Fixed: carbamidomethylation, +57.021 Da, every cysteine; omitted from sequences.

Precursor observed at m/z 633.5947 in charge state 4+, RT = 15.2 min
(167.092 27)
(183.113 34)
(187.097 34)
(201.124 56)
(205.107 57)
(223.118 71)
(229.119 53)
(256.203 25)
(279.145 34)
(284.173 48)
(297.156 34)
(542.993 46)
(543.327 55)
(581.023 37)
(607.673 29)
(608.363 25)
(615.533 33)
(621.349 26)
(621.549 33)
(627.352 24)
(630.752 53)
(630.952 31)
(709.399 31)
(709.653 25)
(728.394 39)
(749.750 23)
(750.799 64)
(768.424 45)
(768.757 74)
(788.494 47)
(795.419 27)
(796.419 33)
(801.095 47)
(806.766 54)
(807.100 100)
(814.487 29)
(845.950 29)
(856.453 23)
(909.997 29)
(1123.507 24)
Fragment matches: y2 +HK at 284.173; y5 +TIE at 627.352; y6 +T at 728.394; y7 +Q at 856.453; y13^2+ at 796.419; y14^2+ +V at 845.950; y15^2+ +K at 909.997; y20^3+ at 768.424; y21^3+ +D at 806.766; b2 +LD at 229.119; a2 at 201.124; y20^3+ isotope at 768.757; y21^3+ isotope at 807.100
Proposed peptide: LDGSQLVKVHLDKNQQTTIEHK, 0.90
Mods: none; Error: -0.3 ppm; Matched intensity: 38%; Bond coverage: 9 of 21; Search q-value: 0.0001

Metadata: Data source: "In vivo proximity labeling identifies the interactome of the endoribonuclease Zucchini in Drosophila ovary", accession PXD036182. The material is from Drosophila melanogaster. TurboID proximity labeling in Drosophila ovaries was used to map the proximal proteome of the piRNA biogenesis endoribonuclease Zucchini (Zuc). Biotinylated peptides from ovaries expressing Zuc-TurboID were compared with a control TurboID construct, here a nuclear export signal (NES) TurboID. The sample: material: ovary; genotype: transgenic Zucchini-TurboID; treatment: bait: Zucchini-TurboID; extract: streptavidin-enriched biotinylated peptides. Protease for the digest: trypsin. Instrument: Orbitrap Eclipse (fragmentation by HCD).